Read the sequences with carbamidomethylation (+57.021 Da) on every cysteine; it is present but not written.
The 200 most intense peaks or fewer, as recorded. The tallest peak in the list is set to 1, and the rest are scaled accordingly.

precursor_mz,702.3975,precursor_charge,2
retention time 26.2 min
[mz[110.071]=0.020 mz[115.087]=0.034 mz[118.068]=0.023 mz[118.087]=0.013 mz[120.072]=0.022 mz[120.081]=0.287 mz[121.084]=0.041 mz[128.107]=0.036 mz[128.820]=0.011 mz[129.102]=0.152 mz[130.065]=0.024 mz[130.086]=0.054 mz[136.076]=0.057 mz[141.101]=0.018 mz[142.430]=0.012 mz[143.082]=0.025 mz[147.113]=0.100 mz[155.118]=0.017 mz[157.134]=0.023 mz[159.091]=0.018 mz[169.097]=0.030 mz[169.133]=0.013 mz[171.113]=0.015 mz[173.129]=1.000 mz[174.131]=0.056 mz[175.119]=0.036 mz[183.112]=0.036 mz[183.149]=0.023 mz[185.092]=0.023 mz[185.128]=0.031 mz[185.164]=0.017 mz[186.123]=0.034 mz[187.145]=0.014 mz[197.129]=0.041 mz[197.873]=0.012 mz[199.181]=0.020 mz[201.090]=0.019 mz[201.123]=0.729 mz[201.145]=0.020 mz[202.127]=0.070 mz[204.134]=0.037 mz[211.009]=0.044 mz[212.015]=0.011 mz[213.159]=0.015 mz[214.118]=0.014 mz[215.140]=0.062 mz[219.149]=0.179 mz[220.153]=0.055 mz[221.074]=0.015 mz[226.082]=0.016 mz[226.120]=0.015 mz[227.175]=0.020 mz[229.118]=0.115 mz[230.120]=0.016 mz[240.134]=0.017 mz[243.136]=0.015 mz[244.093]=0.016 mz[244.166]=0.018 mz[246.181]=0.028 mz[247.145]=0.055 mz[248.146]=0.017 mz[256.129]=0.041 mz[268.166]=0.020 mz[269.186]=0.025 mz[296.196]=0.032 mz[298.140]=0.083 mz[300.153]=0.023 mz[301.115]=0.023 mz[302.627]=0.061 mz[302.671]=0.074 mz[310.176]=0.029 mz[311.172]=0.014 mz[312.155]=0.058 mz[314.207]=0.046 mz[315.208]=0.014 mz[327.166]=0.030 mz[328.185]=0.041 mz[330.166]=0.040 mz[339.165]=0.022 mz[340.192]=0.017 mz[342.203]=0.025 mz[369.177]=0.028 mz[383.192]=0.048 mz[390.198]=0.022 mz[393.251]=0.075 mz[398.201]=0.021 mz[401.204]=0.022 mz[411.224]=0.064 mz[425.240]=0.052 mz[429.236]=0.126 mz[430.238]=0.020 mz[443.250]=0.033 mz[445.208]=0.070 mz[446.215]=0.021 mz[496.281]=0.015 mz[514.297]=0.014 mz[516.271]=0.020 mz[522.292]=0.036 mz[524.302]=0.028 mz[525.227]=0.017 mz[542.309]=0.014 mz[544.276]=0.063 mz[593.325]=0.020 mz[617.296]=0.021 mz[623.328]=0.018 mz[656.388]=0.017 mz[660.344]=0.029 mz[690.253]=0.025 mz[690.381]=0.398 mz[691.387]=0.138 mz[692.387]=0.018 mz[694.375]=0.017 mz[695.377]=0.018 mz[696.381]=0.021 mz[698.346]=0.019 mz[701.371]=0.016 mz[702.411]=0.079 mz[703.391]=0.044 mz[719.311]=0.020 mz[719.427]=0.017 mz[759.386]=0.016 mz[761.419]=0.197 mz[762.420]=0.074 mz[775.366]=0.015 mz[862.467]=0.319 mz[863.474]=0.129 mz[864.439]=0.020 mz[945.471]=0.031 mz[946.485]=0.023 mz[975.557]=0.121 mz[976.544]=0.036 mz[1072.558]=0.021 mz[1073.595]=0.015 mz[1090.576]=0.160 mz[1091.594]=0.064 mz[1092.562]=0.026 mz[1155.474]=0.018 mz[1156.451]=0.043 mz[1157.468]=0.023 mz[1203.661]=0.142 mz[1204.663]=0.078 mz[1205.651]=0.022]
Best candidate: TVLDLTAPAEFVK
ID confidence: near certain, 99%
Alternatives: none
Modified residues: none
Molecular formula: C65H106N14O20
Precursor error: +6.9 ppm
From protein: alpha-glucan, water dikinase (LOC100827121, I1GYJ5)
Species: Brachypodium distachyon
Stretches of unproven order: T1-V2
Assigned peaks:
147.11	y1
246.18	y2
393.25	y3
522.29	y4
593.33	y5
690.38	y6
761.42	y7
862.47	y8
975.56	y9
1090.58	y10
1203.66	y11
201.12	b2
314.21	b3
429.24	b4
129.10	y1-18
130.09	y1-17
1072.56	y10-18
183.11	b2-18
296.20	b3-18
411.22	b4-18
524.30	b5-18
173.13	a2
141.10	internal AP-28
169.10	internal AP
185.16	internal VL-28
187.15	internal LT-28
197.13	internal LT-18
213.16	internal VL
215.14	internal LT
219.15	internal FV-28
229.12	internal LD
240.13	internal APA
247.15	internal FV
298.14	internal PAE
312.16	internal DLT-18
328.19	internal VLD
330.17	internal DLT
342.20	internal LDL
369.18	internal APAE
401.20	internal DLTA
443.25	internal LDLT
445.21	internal PAEF
544.28	internal PAEFV
120.08	Imm-F
121.08	Imm-F isotope
174.13	a2 isotope
202.13	b2 isotope
220.15	internal FV-28 isotope
230.12	internal LD isotope
248.15	internal FV isotope
315.21	b3 isotope
430.24	b4 isotope
446.22	internal PAEF isotope
691.39	y6 isotope
692.39	y6 2nd isotope
762.42	y7 isotope
863.47	y8 isotope
1204.66	y11 isotope

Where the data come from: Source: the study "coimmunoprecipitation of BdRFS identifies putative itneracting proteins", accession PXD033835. The sample comes from Brachypodium distachyon. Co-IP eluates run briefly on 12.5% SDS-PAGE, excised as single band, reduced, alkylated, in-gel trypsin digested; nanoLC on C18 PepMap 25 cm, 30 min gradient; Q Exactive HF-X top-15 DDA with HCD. Experimental condition: material: leaf; health: healthy; extract: co-immunoprecipitation eluate, in-gel trypsin digest. Peptides were produced with trypsin as the protease. Fragmented by HCD.